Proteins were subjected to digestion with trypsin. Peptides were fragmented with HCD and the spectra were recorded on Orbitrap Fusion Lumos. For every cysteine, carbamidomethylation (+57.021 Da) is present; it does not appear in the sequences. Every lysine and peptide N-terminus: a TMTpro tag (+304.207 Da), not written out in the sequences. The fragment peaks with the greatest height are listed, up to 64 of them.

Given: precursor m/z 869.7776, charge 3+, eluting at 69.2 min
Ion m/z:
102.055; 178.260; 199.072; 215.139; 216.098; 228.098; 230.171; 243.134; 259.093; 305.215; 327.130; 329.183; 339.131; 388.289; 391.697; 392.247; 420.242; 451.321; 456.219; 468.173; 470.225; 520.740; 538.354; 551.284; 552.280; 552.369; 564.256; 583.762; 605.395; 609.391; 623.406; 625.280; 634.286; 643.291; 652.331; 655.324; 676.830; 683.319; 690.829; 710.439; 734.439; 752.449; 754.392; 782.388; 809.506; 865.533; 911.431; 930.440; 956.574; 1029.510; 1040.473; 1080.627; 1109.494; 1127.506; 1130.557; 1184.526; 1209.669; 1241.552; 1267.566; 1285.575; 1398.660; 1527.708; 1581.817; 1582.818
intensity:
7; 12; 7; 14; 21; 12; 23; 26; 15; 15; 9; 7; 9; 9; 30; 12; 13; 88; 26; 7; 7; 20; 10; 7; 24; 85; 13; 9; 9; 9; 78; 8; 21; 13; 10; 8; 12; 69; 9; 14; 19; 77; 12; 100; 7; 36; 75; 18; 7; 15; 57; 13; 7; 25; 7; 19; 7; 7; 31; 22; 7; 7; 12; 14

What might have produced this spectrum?
SCMVEESGTLESQLEATK
Confidence in the match: firm

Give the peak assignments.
[(102.055, "immonium E"), (215.139, "internal TL"), (216.098, "internal SQ"), (243.134, "internal LE"), (259.093, "internal EE"), (305.215, "intact tag"), (329.183, "internal SQL"), (392.247, "b(1)"), (451.321, "y(1)"), (552.280, "b(2)"), (552.369, "y(2)"), (605.395, "y(3)-18"), (623.406, "y(3)"), (655.324, "a(3)"), (683.319, "b(3)"), (734.439, "y(4)-18"), (752.449, "y(4)"), (754.392, "a(4)"), (782.388, "b(4)"), (865.533, "y(5)"), (911.431, "b(5)"), (1040.473, "b(6)"), (1080.627, "y(7)"), (1109.494, "b(7)-18"), (1127.506, "b(7)"), (1184.526, "b(8)"), (1209.669, "y(8)"), (1267.566, "b(9)-18"), (1285.575, "b(9)"), (1398.660, "b(10)"), (1527.708, "b(11)")]
Likely also present: DMTMFVTASK, 2+, precursor 869.97. Ions: y(2) 538.354, b(2) 551.284, y(3) 609.391, b(3) 652.331, y(4) 710.439, y(5) 809.506, b(5) 930.440, y(6) 956.574, b(6) 1029.510, b(7) 1130.557